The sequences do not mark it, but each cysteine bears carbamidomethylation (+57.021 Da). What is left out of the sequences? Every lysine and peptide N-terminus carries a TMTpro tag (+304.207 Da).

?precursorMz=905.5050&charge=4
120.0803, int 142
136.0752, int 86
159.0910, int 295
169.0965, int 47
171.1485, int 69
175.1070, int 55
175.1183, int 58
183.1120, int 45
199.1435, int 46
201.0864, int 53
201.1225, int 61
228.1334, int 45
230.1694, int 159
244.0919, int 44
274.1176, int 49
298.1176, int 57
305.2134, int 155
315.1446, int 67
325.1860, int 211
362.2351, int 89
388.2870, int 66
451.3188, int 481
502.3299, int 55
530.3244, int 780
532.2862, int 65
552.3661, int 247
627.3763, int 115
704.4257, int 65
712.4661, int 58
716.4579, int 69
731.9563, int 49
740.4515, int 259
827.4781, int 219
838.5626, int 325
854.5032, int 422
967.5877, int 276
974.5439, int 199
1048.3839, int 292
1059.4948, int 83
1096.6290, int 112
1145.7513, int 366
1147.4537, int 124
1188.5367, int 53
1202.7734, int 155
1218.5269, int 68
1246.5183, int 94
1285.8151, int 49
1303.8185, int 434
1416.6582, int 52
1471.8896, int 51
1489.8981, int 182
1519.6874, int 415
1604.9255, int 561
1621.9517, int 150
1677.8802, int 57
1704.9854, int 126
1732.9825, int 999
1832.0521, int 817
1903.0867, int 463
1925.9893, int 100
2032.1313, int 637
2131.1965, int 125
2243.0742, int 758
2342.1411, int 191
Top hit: TKPPIGTWDQVAEVLSWQFSSTTK (confidence 0.99)
Mods: only the fixed ones
Molecular formula: C148[13C]21H263N33[15N]6O47
Matched intensity: 58%
Backbone bonds with an ion: 16 of 23
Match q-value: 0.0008
Peptide ends: one end was not made by the enzyme
Peaks accounted for:
120.0803, int 142 [Imm-F]
136.0752, int 86 [none]
159.0910, int 295 [Imm-W]
169.0965, int 47 [none]
171.1485, int 69 [none]
175.1070, int 55 [none]
175.1183, int 58 [none]
183.1120, int 45 [internal-LS-H2O]
199.1435, int 46 [none]
201.0864, int 53 [internal-AE]
201.1225, int 61 [internal-LS]
228.1334, int 45 [internal-QV]
230.1694, int 159 [none]
244.0919, int 44 [internal-DQ]
274.1176, int 49 [internal-SW]
298.1176, int 57 [none]
305.2134, int 155 [intact tag]
315.1446, int 67 [internal-WQ]
325.1860, int 211 [none]
362.2351, int 89 [none]
388.2870, int 66 [none]
451.3188, int 481 [y1]
502.3299, int 55 [none]
530.3244, int 780 [none]
532.2862, int 65 [none]
552.3661, int 247 [y2]
627.3763, int 115 [none]
704.4257, int 65 [none]
712.4661, int 58 [none]
716.4579, int 69 [none]
731.9563, int 49 [none]
740.4515, int 259 [y4]
827.4781, int 219 [y5]
838.5626, int 325 [b2]
854.5032, int 422 [none]
967.5877, int 276 [none]
974.5439, int 199 [y6]
1048.3839, int 292 [none]
1059.4948, int 83 [none]
1096.6290, int 112 [none]
1145.7513, int 366 [b5]
1147.4537, int 124 [none]
1188.5367, int 53 [none]
1202.7734, int 155 [b6]
1218.5269, int 68 [none]
1246.5183, int 94 [none]
1285.8151, int 49 [b7-H2O]
1303.8185, int 434 [b7]
1416.6582, int 52 [none]
1471.8896, int 51 [b8-H2O]
1489.8981, int 182 [b8]
1519.6874, int 415 [none]
1604.9255, int 561 [b9]
1621.9517, int 150 [none]
1677.8802, int 57 [none]
1704.9854, int 126 [a10]
1732.9825, int 999 [b10]
1832.0521, int 817 [b11]
1903.0867, int 463 [b12]
1925.9893, int 100 [none]
2032.1313, int 637 [b13]
2131.1965, int 125 [b14]
2243.0742, int 758 [none]
2342.1411, int 191 [none]

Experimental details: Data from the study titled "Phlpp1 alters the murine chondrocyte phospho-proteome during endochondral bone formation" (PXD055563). organism=Mus musculus. Conditions of this sample: material: chondrocytes; extract: total protein (unenriched); fraction: 10. Proteolysis: trypsin. These spectra were measured on Orbitrap Fusion Lumos.